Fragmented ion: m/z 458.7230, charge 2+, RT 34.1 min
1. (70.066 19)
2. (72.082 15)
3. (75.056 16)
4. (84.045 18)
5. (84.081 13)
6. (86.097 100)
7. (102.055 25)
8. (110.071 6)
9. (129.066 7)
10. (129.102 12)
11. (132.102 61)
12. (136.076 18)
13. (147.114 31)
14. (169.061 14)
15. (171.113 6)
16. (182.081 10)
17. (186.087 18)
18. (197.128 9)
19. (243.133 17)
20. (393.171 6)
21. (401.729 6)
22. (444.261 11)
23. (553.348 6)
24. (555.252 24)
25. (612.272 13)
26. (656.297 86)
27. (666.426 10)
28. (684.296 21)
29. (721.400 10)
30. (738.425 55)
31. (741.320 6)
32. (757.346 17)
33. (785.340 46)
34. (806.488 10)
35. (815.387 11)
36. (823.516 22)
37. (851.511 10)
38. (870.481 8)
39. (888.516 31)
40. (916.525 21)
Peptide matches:
#1 TPREGDEL [0.90]
Formula: C37H61N11O16
Theoretical neutral mass: 915.4298 Da
Error: +1.8 ppm
Bond coverage: 3 of 7
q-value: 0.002
Species: Homo sapiens
Labelled peaks: y_1 (132.10), y_7 (815.39), b_6 (656.30), b_7 (785.34), b_7 2+ (393.17), y_2-H2O (243.13), a_2 (171.11), a_7 (757.35), internal PREGD (555.25), internal PREGDE (684.30), Imm-P (70.07), Imm-E-H2O (84.05), Imm-L/I (86.10), Imm-E (102.06)

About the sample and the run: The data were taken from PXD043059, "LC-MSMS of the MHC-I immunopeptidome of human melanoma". The origin of the sample is Homo sapiens. Sample conditions: extract: MHC class I immunoprecipitated peptides. Was there a digestion step? No, the peptides were measured without protease treatment. Recorded on orbitrap.